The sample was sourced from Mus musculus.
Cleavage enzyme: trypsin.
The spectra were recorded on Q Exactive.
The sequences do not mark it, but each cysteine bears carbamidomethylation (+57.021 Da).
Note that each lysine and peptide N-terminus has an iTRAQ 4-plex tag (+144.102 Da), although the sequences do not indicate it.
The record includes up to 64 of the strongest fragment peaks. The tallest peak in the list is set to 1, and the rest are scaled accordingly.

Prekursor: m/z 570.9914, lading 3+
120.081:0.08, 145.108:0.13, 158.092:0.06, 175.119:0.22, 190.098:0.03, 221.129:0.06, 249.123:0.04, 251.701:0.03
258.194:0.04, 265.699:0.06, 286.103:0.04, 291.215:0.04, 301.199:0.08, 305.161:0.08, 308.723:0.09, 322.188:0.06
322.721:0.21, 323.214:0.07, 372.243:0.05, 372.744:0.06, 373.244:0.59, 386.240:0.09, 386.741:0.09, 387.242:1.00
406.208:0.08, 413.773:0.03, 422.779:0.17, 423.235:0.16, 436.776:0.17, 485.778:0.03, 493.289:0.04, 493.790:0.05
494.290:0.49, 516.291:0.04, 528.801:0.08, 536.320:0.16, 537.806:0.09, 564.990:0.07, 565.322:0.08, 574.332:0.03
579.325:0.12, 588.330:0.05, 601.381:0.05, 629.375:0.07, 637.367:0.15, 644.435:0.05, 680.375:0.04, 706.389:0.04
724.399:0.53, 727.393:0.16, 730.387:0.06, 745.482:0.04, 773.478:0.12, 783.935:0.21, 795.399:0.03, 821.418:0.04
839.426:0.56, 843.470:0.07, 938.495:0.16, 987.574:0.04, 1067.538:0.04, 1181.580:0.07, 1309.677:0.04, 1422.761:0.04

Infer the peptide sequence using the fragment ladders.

The precursor, m/z 570.9914 with charge state 3+, has neutral mass 1709.952 Da.

y ladder, read from the C-terminal end, beginning with water plus a proton (19.018):
y1 175.119: +156.101 = R
y2 322.188: +147.069 = F
y3 423.235: +101.047 = T
y4 536.320: +113.085 = L/I
y5 637.367: +101.047 = T
y6 724.399: +87.032 = S
y7 839.426: +115.027 = D
y8 938.495: +99.069 = V
y9 1067.538: +129.043 = E
y10 1181.580: +114.042 = N
Last y -> MH+ (whole peptide): 529.38 = a gap that may be K(+144.10) + L/I, after taking off the terminal +144.10 (this step gives no order)

In the b series, reading runs from the N-terminus and begins at a proton (1.007):
b1 258.194: +257.187 = L/I with the terminal +144.10
b3 644.435: +386.241 = a gap that may be K(+144.10) + N (this step gives no order)
b4 773.478: +129.043 = E
b6 987.574: +214.096 = a gap that may be D + V (this step gives no order)

The complement of y 1181.580 lies 272.19 from b 258.194: K(+144.10)

The match is the peptide IKNEVDSTLTFR. Its calculated mass is 1709.956 Da. The masses do not tell L from I, so that choice is not read from the ladders.

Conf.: 0.99
Annotation: immonium F = 120.081, whole tag = 145.108, y(1)-17 = 158.092, y(1) = 175.119, int TF-28 = 221.129, int TF = 249.123, b(1) = 258.194, b(2)(2+) = 265.699, y(2)-17 = 305.161, y(2) = 322.188, b(3)(2+) = 322.721, b(4)(2+) = 387.242, y(3)-17 = 406.208, y(3) = 423.235, b(5)(2+) = 436.776, b(6)-17(2+) = 485.778, b(6)(2+) = 494.290, int KNE = 516.291, b(7)-18(2+) = 528.801, y(4) = 536.320, b(7)(2+) = 537.806, parent-18(3+) = 564.990, parent-17(3+) = 565.322, b(8)-18(2+) = 579.325, b(8)(2+) = 588.330, y(5) = 637.367, b(3) = 644.435, y(6)-18 = 706.389, y(6) = 724.399, y(11)(2+) = 727.393, a(4) = 745.482, b(4) = 773.478, y(7)-18 = 821.418, y(7) = 839.426, y(8) = 938.495, b(6) = 987.574, y(9) = 1067.538, y(10) = 1181.580